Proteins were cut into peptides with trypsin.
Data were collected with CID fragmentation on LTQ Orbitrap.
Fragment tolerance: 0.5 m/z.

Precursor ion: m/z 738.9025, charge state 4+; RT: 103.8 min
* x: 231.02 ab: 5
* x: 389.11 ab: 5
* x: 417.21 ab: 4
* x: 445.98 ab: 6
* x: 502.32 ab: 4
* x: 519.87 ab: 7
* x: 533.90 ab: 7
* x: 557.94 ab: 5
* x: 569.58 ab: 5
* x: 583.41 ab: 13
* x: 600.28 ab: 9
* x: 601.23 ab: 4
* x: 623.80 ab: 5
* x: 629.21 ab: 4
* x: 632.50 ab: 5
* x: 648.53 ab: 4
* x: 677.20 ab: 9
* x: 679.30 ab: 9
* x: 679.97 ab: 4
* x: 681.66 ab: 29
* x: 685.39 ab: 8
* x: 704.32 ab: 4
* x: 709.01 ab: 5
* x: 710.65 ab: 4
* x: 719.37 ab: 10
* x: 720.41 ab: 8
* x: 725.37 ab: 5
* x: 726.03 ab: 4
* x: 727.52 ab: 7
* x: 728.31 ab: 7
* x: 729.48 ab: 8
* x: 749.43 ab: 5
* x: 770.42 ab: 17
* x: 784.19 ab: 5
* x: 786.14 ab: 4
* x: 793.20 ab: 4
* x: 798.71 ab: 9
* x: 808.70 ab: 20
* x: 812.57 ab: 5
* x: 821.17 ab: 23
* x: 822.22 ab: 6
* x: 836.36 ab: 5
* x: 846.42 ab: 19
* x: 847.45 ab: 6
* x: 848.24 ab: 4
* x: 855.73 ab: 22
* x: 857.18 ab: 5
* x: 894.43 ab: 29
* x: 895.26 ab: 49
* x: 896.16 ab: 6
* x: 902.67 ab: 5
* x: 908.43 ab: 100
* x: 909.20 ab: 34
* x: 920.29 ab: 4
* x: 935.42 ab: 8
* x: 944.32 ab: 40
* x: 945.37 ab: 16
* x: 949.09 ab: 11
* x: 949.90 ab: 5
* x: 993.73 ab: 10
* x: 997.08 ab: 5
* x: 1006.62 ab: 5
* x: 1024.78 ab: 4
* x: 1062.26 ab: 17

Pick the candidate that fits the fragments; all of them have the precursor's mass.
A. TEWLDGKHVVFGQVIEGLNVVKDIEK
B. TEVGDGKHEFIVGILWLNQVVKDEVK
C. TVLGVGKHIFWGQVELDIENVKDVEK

Answer: A
Matching the b and y ions to the spectrum gives 24 for A, 13 for B and 4 for C.

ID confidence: very high
Assignments:
| m/z | ion |
|---|---|
| 231.02 | b2 |
| 417.21 | b3 |
| 583.41 | b10++ |
| 632.50 | y5 |
| 719.37 | y13-H2O++ |
| 749.43 | b13++ |
| 770.42 | y21+++ |
| 798.71 | b14++ |
| 808.70 | y22+++ |
| 821.17 | y15++ |
| 846.42 | y23+++ or b15-H2O++ |
| 855.73 | b15++ or b23+++ |
| 894.43 | y16++ |
| 908.43 | y24+++ |
| 944.32 | y17++ or y8 |
| 993.73 | y18++ |
| 1062.26 | y19++ or b19++ |